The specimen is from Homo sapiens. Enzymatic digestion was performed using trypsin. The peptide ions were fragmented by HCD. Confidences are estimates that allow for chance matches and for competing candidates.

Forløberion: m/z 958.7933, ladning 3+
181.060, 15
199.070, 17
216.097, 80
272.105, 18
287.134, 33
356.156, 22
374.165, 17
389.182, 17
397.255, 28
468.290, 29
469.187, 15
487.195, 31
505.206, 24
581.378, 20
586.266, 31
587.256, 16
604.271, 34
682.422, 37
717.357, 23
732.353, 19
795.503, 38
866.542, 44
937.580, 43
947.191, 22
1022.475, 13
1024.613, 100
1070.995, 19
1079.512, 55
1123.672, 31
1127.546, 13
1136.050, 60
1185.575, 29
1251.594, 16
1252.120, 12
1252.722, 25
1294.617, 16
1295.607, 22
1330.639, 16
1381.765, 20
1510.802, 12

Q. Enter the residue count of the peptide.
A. It has 27 residues.

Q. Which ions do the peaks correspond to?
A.
  397.255 y3
  468.290 y4
  581.378 y5
  682.422 y6
  795.503 y7
  866.542 y8
  937.580 y9
  1024.613 y10
  1123.672 y11
  1252.722 y12
  1381.765 y13
  1510.802 y14
  1022.475 y19++
  1079.512 y20++
  1136.050 y21++
  1185.575 y22++
  1294.617 y24++
  216.097 b2
  287.134 b3
  374.165 b4
  505.206 b5
  604.271 b6
  717.357 b7
  1070.995 y20-NH3++
  1127.546 y21-NH3++
  199.070 b2-NH3
  356.156 b4-H2O
  487.195 b5-H2O
  586.266 b6-H2O
  389.182 internal-ASMV

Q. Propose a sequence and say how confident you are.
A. SQASMVINSDTDDEEEVSAALTLAHLK
Certainty: 99%

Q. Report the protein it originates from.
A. Mediator of DNA damage checkpoint protein 1 (MDC1, Q14676), residues 394 to 420.